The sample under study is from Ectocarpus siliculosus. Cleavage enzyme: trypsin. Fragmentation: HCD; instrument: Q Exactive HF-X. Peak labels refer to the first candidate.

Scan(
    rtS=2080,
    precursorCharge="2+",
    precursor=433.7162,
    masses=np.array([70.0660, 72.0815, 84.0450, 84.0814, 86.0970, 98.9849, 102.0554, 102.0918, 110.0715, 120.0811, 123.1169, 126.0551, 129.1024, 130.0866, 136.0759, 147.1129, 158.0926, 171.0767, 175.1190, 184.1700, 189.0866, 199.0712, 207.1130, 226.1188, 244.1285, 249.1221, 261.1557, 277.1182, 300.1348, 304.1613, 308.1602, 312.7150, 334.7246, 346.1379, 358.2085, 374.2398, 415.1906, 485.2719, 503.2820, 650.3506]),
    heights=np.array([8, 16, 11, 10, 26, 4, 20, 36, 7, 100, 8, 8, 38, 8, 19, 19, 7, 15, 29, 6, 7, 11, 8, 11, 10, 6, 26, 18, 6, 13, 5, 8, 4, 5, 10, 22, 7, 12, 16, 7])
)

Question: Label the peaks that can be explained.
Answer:
mz,ion
147.1129,y1 +K
261.1557,y2 +N
374.2398,y3 +L
503.2820,y4 +E
650.3506,y5 +F
129.1024,y1-H2O
130.0866,y1-NH3
244.1285,y2-NH3
485.2719,y4-H2O
199.0712,b2-H2O
346.1379,b3-H2O
102.0554,a1
189.0866,a2
249.1221,internal FE-CO
277.1182,internal FE
84.0450,imm. E-H2O
84.0814,imm. K-NH3
86.0970,imm. L/I
120.0811,imm. F

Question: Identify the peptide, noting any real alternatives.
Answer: ESFELNK
Est. probability: 0.98

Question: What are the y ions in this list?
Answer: y1, y2, y3, y4 and y5.

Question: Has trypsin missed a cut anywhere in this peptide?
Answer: No missed cleavages.